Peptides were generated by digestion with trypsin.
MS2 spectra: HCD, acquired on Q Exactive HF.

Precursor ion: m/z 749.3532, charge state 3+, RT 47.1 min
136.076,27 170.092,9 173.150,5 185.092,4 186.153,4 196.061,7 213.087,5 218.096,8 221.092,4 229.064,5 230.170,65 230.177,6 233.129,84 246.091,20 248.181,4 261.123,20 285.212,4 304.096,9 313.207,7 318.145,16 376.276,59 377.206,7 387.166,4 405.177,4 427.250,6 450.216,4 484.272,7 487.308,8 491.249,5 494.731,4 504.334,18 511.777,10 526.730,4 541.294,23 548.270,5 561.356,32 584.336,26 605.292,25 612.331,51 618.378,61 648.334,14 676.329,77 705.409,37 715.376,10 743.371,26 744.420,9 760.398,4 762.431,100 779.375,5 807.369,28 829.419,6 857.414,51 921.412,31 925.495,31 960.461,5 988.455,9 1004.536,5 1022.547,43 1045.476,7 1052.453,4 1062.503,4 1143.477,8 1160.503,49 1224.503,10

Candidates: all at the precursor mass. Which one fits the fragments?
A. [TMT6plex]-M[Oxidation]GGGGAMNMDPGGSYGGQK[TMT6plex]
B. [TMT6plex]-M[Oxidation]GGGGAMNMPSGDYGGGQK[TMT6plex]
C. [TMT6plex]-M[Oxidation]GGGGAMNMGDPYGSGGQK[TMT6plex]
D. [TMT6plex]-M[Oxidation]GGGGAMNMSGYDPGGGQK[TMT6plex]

Candidate C: [TMT6plex]-M[Oxidation]GGGGAMNMGDPYGSGGQK[TMT6plex]. Matched b and y ions by option: 13 for A, 12 for B, 18 for C and 12 for D.

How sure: 0.99
Fragment matches: 136.076 immonium Y; 185.092 int. DP-CO; 213.087 int. DP; 218.096 int. MN-CO; 221.092 int. YG; 230.170 tag ion; 233.129 int. PY-CO; 246.091 int. MN; 261.123 int. PY; 304.096 int. MGD; 318.145 int. PYG; 376.276 y1; 377.206 b1; 405.177 int. PYGS; 427.250 b3-CH4SO; 484.272 b4-CH4SO; 487.308 y2-NH3; 491.249 b3; 504.334 y2; 511.777 y8^2; 541.294 b5-CH4SO; 548.270 b4; 561.356 y3; 605.292 b5; 612.331 b6-CH4SO; 618.378 y4; 648.334 a6; 676.329 b6; 705.409 y5; 743.371 b7-CH4SO; 744.420 y6-H2O; 762.431 y6; 779.375 a7; 807.369 b7; 857.414 b8-CH4SO; 921.412 b8; 925.495 y7; 988.455 b9-CH4SO; 1004.536 y8-H2O; 1022.547 y8; 1045.476 b10-CH4SO; 1052.453 b9; 1160.503 b11-CH4SO; 1224.503 b11